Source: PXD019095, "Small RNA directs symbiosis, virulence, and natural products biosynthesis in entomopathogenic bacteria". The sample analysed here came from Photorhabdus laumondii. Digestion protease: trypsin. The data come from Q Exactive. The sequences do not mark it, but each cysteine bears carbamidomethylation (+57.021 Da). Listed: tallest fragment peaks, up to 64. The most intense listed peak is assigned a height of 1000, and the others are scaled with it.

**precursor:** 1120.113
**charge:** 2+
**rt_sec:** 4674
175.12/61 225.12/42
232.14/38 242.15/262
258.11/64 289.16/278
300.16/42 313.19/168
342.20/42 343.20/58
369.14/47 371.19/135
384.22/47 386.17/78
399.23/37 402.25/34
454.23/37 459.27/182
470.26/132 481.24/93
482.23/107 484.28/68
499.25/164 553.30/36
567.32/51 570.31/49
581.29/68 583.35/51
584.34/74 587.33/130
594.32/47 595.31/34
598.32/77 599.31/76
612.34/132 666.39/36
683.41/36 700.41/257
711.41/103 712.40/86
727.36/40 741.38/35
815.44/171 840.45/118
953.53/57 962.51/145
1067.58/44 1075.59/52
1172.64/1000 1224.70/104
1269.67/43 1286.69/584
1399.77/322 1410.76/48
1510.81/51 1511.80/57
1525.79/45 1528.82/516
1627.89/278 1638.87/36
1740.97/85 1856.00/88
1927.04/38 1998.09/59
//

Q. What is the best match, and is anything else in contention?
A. LQAADLVELNPLFDIQGIGGR, 99%

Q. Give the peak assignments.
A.
ion	m/z
y1	175.12
b2-NH3	225.12
y2	232.14
b2	242.15
int. AAD	258.11
y3	289.16
int. ADL	300.16
b3	313.19
int. LVE	342.20
int. AADL	371.19
b4	384.22
int. QAAD	386.17
int. ADLV	399.23
y4	402.25
int. ELNP	454.23
y5	459.27
b5-H2O	481.24
b5-NH3	482.23
b5	499.25
a6	584.34
y6	587.33
b6-H2O	594.32
b6-NH3	595.31
b6	612.34
a7	683.41
y7	700.41
b7	711.41
y8	815.44
b8	840.45
b9	953.53
y9	962.51
b10	1067.58
y10	1075.59
y11	1172.64
y12-NH3	1269.67
y12	1286.69
y13	1399.77
y14-H2O	1510.81
y14-H2O iso1	1511.80
y14	1528.82
y15	1627.89
y16	1740.97
y17	1856.00
y18	1927.04

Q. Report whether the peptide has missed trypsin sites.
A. Zero missed sites.

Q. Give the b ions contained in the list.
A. b2, b3, b4, b5, b6, b7, b8, b9 and b10.

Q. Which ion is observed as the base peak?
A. Peak at m/z 1172.64, assigned y11: the last 11 residues (PLFDIQGIGGR), charge 1+.

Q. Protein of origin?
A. Formimidoylglutamase (hutG, P60110), residues 284 to 304.